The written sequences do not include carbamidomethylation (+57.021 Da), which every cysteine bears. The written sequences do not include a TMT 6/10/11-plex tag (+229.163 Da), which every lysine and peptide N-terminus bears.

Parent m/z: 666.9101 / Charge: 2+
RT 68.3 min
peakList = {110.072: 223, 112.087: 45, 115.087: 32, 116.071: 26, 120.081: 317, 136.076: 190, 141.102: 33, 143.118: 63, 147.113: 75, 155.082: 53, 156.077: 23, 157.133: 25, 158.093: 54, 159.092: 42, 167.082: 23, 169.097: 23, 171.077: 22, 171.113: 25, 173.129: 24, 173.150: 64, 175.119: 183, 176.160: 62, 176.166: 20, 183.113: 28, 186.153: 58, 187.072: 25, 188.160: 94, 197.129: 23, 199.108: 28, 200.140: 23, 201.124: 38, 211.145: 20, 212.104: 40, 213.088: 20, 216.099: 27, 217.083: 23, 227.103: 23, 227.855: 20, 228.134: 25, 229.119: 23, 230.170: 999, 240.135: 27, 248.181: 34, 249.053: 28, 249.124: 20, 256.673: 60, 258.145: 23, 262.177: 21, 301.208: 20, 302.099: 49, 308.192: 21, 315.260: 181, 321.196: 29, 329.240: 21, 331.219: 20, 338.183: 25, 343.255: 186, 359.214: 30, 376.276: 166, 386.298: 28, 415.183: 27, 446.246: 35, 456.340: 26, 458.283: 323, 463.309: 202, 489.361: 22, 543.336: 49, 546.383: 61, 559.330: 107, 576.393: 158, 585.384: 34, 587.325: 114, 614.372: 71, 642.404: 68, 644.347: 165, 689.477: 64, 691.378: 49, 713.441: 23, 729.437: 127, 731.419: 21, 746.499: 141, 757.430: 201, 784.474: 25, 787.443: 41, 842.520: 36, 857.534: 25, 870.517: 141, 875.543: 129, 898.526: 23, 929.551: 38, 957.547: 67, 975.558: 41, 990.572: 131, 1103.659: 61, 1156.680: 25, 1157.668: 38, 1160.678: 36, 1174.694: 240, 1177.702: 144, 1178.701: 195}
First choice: IDEGLLSK (prob. 0.99)
Chemical formula: C54[13C]8H107N11[15N]2O18 | Mass error: -0.7 ppm | Share of listed intensity explained: 49% | Cleavages seen: 7 of 7 | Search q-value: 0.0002 | Source protein: Dolichyl-diphosphooligosaccharide--protein glycosyltransferase subunit 2 (OstDelta, Q7K110) | Position in protein: 105-112 | Organism: Drosophila melanogaster | Order not shown by the fragments: none
Labelled peaks: 230.170 is tag ion, 302.099 is internal-DEG, 315.260 is a1, 343.255 is b1, 376.276 is y1, 415.183 is internal-DEGL, 458.283 is b2, 463.309 is y2, 559.330 is a3, 576.393 is y3, 587.325 is b3, 644.347 is b4, 689.477 is y4, 729.437 is a5, 746.499 is y5, 757.430 is b5, 842.520 is a6, 857.534 is y6-H2O, 870.517 is b6, 875.543 is y6, 929.551 is a7, 957.547 is b7, 990.572 is y7

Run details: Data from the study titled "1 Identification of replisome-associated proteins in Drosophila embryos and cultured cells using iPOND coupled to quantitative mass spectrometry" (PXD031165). The sample was taken from Drosophila melanogaster. Recorded for this sample: extract: iPOND streptavidin pull-down of EdU-labelled nascent chromatin; multiplexed conditions: EdU pulse and thymidine chase replicates. The digest was prepared with trypsin. The fragments were produced by HCD.